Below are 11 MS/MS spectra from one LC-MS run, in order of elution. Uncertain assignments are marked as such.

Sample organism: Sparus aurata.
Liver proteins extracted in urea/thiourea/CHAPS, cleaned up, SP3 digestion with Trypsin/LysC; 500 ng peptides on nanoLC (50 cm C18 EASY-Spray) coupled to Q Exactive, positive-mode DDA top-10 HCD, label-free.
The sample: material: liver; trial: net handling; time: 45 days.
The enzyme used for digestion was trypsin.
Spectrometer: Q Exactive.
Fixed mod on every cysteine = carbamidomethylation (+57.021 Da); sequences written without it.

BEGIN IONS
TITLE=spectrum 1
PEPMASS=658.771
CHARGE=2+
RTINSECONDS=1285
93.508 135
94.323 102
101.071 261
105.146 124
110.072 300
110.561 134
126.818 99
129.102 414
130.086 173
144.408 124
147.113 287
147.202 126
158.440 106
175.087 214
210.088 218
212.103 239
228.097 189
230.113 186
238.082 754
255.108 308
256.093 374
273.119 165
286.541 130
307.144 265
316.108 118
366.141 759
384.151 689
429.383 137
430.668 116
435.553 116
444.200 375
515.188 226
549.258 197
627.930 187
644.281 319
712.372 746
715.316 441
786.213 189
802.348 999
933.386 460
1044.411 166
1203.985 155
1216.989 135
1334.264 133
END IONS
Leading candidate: GNTQ[-17.0265]MSAAEHCK - low, 45% / GN[-17.0265]TQMSAAEHCK - very low, 30%
Same sequence; the site is what is uncertain.
Peaks accounted for, taking the likeliest candidate: {"imm(H)": 110.072, "y1-H2O": 129.102, "y1-NH3": 130.086, "y1": 147.113, "SAA-H2O internal": 212.103, "SAA internal": 230.113, "b3-H2O": 255.108, "b3-NH3": 256.093, "b3": 273.119, "y2": 307.144, "b4-H2O": 366.141, "b4": 384.151, "y3": 444.200, "b5": 515.188, "y5": 644.281, "y6": 715.316, "y7": 802.348, "y8": 933.386, "y9": 1044.411}

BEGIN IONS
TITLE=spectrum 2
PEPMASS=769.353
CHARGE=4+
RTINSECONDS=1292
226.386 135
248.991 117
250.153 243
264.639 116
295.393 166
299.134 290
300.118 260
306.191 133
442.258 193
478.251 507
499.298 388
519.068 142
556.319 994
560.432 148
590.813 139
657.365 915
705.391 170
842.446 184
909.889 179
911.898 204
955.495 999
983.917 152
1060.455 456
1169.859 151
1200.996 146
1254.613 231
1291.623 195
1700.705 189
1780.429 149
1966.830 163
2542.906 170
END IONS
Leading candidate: GPP[+15.9949]GP[+15.9949]P[+15.9949]GPPGSQGHTGHAGEP[+15.9949]GEP[+15.9949]GQTGPVGAR - very low, 10% / GP[+15.9949]P[+15.9949]GPP[+15.9949]GPPGSQGHTGHAGEP[+15.9949]GEP[+15.9949]GQTGPVGAR - very low, 10% / GPP[+15.9949]GP[+15.9949]PGPP[+15.9949]GSQGHTGHAGEP[+15.9949]GEP[+15.9949]GQTGPVGAR - very low, 10% / GP[+15.9949]P[+15.9949]GPPGPP[+15.9949]GSQGHTGHAGEP[+15.9949]GEP[+15.9949]GQTGPVGAR - very low, 10%
Same sequence; the site is what is uncertain.
Peaks accounted for, taking the likeliest candidate: {"y5^2": 250.153, "P[+15.9949]GQ internal": 299.134, "GEP[+15.9949] internal": 300.118, "y10^2": 478.251, "y5": 499.298, "y6": 556.319, "y7": 657.365, "y9": 842.446, "y10": 955.495, "b23^2": 1060.455, "b26-NH3^2": 1200.996, "y13": 1254.613}

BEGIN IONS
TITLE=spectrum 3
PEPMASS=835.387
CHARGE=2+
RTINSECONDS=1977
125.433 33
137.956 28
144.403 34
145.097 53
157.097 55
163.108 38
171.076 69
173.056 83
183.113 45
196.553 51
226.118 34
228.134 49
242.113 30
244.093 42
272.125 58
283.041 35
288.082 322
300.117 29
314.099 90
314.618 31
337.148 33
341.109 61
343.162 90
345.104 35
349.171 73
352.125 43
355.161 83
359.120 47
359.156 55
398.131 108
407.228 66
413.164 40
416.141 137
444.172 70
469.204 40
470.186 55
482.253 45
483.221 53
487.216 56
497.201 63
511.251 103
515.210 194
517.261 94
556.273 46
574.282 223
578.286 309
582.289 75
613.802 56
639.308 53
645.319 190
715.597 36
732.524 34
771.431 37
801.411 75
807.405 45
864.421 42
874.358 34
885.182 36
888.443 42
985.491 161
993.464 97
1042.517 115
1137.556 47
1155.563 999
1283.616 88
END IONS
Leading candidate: not identified

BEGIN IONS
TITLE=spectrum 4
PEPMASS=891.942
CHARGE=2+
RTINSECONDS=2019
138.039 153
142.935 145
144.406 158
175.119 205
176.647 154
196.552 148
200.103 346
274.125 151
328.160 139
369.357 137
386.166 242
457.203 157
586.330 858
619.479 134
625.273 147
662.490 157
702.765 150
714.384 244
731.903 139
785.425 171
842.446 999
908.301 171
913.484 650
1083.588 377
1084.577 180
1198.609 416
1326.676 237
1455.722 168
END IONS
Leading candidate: AQQEQN[+0.9840]GLAGAQPSQVR - high, 98%
Modified residues: deamidation on N6
Theoretical neutral mass: 1781.8656 Da
Intensity explained: 71%
Protein: Ribosome binding protein 1a (RRBP1, A0A671YV38)
Protein's organism: Sparus aurata
Peaks accounted for: {"y1": 175.119, "b2": 200.103, "b3": 328.160, "QQE internal": 386.166, "b4": 457.203, "y5": 586.330, "y6": 714.384, "y7": 785.425, "y8": 842.446, "y9": 913.484, "y11": 1083.588, "y12": 1198.609, "y13": 1326.676, "y14": 1455.722}

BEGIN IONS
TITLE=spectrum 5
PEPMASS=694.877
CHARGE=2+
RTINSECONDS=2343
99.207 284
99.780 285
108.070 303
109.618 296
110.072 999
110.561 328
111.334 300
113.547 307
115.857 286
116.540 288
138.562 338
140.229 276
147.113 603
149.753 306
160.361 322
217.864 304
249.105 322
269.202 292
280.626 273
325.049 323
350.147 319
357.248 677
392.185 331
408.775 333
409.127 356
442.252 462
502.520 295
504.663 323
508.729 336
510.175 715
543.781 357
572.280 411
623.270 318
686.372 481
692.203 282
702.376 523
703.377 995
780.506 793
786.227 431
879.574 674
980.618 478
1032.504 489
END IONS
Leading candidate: CQ[-17.0265]HTVGRPLPLK - low, 40%
Peaks accounted for: {"imm(H)": 110.072, "y1": 147.113, "Q[-17.0265]HT internal": 350.147, "y3": 357.248, "b3": 409.127, "b4": 510.175, "y7": 780.506, "y8": 879.574, "y9": 980.618, "b9": 1032.504}

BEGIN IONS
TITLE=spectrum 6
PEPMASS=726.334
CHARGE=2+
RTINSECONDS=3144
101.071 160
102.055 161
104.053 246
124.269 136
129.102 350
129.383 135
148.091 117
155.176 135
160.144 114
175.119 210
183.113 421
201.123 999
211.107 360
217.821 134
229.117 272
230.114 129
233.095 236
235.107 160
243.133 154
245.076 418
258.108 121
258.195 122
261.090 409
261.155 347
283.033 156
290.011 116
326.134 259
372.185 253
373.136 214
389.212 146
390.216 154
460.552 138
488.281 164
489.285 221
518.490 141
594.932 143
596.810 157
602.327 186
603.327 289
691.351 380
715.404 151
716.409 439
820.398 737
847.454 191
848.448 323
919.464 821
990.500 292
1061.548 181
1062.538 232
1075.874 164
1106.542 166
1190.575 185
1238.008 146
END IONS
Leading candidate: MEEAAVECSGIVR via the M+1 peak - fairly high, 90%
Modified residues: only the fixed ones
Theoretical neutral mass: 1449.6592 Da
Intensity explained: 29%
Protein: Soluble scavenger receptor cysteine-rich domain-containing protein SSC5D (LOC115573554, A0A671VSY4)
Protein's organism: Sparus aurata
Peaks accounted for: {"imm(E)": 102.055, "imm(M)": 104.053, "y1": 175.119, "a2": 233.095, "b2": 261.090, "y6": 691.351, "y7": 820.398, "y8": 919.464, "y9": 990.500, "y10": 1061.548, "y11": 1190.575}

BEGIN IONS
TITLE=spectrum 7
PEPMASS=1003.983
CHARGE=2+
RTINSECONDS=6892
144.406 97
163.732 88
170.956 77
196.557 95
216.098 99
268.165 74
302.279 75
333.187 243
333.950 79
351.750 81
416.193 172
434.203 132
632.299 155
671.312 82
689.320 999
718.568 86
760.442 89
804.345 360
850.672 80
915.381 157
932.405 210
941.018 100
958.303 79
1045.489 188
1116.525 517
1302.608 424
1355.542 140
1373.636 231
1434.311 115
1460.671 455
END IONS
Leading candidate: AFNTLSAWALQN[+0.9840]GPSDASR - high, 99%
Modified residues: deamidation on N12
Theoretical neutral mass: 2005.9494 Da
Intensity explained: 77%
Protein: STEAP family member 4 (STEAP4, A0A671TTR3)
Protein's organism: Sparus aurata
Peaks accounted for: {"NT internal": 216.098, "y3": 333.187, "b4-H2O": 416.193, "b4": 434.203, "y6": 632.299, "y7-H2O": 671.312, "y7": 689.320, "y8": 804.345, "y9-NH3": 915.381, "y9": 932.405, "y10": 1045.489, "y11": 1116.525, "y12": 1302.608, "y13": 1373.636, "y14": 1460.671}

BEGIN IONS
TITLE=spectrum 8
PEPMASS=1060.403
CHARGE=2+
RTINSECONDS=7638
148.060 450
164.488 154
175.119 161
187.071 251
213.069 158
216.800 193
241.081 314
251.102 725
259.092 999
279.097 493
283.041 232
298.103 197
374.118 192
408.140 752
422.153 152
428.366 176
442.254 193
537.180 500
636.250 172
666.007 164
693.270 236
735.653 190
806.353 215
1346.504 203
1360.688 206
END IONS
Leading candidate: DYEEVGIDSFEEDEEGEE - fairly high, 90%
Modified residues: none
Theoretical neutral mass: 2118.7913 Da
Intensity explained: 67%
Protein: Tubulin alpha chain (TUBA4A, A0A671Z4W3)
Protein's organism: Sparus aurata
Peaks accounted for: {"y1": 148.060, "EG internal": 187.071, "a2": 251.102, "y2-H2O": 259.092, "b2": 279.097, "EED internal": 374.118, "b3": 408.140, "YEE internal": 422.153, "b4": 537.180, "b5": 636.250, "b6": 693.270, "b7": 806.353}

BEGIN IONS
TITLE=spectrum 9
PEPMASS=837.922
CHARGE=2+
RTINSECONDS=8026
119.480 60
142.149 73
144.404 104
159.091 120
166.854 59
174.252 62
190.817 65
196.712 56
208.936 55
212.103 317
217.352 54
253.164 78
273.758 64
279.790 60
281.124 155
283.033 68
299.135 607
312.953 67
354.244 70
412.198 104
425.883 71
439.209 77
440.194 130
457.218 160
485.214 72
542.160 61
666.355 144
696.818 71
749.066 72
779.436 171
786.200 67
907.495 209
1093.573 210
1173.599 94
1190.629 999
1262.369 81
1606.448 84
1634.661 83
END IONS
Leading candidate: PNSWPWQISLQYR - high, 99%
Modified residues: none
Theoretical neutral mass: 1673.8314 Da
Intensity explained: 65%
Protein: pancreatic elastase (CELA1, A0A671UDT7)
Protein's organism: Sparus aurata
Peaks accounted for: {"imm(W)": 159.091, "b2": 212.103, "b3-H2O": 281.124, "b3": 299.135, "PWQ internal": 412.198, "a4": 457.218, "b4": 485.214, "y5": 666.355, "y6": 779.436, "y7": 907.495, "y8": 1093.573, "y9-NH3": 1173.599, "y9": 1190.629}

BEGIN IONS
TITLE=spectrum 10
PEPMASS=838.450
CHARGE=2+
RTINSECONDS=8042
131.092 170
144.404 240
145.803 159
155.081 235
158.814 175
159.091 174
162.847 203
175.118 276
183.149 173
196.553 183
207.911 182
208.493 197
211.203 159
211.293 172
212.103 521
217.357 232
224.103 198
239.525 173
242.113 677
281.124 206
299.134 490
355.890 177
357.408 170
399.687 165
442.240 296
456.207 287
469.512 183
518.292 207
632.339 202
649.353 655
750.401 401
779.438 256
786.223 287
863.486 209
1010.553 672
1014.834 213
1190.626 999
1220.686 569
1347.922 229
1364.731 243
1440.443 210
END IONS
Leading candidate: VDPGSPLFLTPYLEK - fairly high, 90%
Modified residues: none
Theoretical neutral mass: 1674.8869 Da
Intensity explained: 33%
Protein: Probable serine carboxypeptidase CPVL (CPVL, A0A671UP64)
Protein's organism: Sparus aurata
Peaks accounted for: {"PGS-H2O internal": 224.103, "PGS internal": 242.113, "b5": 456.207, "y5": 649.353, "y6": 750.401, "y7": 863.486, "y8": 1010.553, "y10": 1220.686, "y12": 1364.731}

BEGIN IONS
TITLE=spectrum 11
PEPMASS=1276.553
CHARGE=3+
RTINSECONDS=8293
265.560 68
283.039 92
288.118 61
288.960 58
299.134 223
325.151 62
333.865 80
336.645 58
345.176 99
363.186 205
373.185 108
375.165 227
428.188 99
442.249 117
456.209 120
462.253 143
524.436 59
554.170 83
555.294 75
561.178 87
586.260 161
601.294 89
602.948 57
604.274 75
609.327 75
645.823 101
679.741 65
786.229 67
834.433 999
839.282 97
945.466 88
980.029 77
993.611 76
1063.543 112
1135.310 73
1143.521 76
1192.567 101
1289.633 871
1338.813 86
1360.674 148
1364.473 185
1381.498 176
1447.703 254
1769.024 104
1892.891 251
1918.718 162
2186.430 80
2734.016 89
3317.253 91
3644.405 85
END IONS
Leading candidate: DGPMCMFDNQGGAP[+15.9949]NYYPNSFSAPETQPQFVESK via the M+1 peak - medium, 75% / DGPMCMFDNQGGAPNYYP[+15.9949]NSFSAPETQPQFVESK via the M+1 peak - very low, 15%
Same sequence; the site is what is uncertain.
Protein: Catalase (CAT, A0A671V6X8)
Protein's organism: Sparus aurata
Peaks accounted for, taking the likeliest candidate: {"AP[+15.9949]N internal": 299.134, "y3-H2O": 345.176, "y3": 363.186, "PQF internal": 373.185, "YPN internal": 375.165, "PETQ internal": 456.209, "y4": 462.253, "CMFD internal": 554.170, "b5": 561.178, "PQFVE internal": 601.294, "PNSFSA internal": 604.274, "y5": 609.327, "y7": 834.433, "b7": 839.282, "y8-NH3": 945.466, "y9": 1063.543, "y10": 1192.567, "y11": 1289.633, "y12": 1360.674, "b13-NH3": 1364.473, "b13": 1381.498, "y13": 1447.703, "y17": 1892.891}